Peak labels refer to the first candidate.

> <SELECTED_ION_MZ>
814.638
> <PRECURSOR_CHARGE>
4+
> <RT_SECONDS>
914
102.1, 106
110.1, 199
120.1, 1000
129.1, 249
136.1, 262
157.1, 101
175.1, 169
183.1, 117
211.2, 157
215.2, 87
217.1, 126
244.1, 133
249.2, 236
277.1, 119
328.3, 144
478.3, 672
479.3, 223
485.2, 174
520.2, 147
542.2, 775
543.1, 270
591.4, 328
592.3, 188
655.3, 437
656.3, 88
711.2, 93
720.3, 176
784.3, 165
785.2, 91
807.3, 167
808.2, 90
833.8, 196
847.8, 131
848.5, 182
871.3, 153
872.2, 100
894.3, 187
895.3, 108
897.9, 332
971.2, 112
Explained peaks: 175.1 [y1], 485.2 [y3], 542.2 [y4], 655.3 [y5], 328.3 [y5 2+], 784.3 [y6], 871.3 [y7], 277.1 [b2], 520.2 [b4], 847.8 [b13 2+], 897.9 [b14 2+], 157.1 [y1-H2O], 249.2 [a2], 971.2 [y16 2+ or b15 2+], 110.1 [imm(H)], 120.1 [imm(F)], 136.1 [imm(Y)], 543.1 [y4 isotope], 656.3 [y5 isotope], 785.2 [y6 isotope], 872.2 [y7 isotope]
Leading candidate: IYKDQMEYMLQNHVFPLFSSELGYM[Oxidation]R
Reliability: very likely
Elemental formula: C148H219N35O42S3 | Share of listed intensity explained: 59% | Bonds covered: 10 of 25 | Precursor neutral mass: 3254.523 Da | Residues the ladder does not order: I1-Y2, K3-D4, Q5-H13, F15-S19, Y24-M25

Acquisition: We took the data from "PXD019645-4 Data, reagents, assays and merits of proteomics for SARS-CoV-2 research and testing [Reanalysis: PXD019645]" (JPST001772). The proteins were cleaved with trypsin. Which instrument? Orbitrap Fusion Lumos. Fragment masses are of low resolution, good to about 0.5 m/z.